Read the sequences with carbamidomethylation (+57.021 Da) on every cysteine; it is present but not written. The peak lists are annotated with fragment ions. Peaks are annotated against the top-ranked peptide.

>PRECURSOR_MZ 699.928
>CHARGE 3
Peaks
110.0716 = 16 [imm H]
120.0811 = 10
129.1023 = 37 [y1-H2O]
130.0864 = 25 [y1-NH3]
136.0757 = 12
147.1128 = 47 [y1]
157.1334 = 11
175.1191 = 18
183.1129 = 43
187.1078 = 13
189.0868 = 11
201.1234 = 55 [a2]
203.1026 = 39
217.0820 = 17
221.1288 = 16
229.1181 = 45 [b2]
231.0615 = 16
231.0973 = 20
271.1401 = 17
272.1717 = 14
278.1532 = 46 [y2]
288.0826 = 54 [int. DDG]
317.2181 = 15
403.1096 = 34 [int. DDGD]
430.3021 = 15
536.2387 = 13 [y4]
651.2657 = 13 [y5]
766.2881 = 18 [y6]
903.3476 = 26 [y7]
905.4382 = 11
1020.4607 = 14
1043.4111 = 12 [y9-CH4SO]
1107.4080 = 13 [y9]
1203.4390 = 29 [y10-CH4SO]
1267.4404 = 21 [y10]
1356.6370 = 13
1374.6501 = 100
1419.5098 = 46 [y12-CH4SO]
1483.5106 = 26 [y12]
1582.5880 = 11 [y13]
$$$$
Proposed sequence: LDDGDVSECGM[Oxidation]HDDEEMK (confident, 99%)
Chemical formula: C80H124N22O38S3
Order not fixed by the main ion series: L1-D2, D3-D5, S7-E8, G10-M11

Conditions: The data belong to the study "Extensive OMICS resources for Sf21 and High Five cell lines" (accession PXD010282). Organisms in this study: Spodoptera frugiperda and Trichoplusia ni. Protease: trypsin. Fragment peaks have been charge-reduced to 1+ wherever their charge could be determined.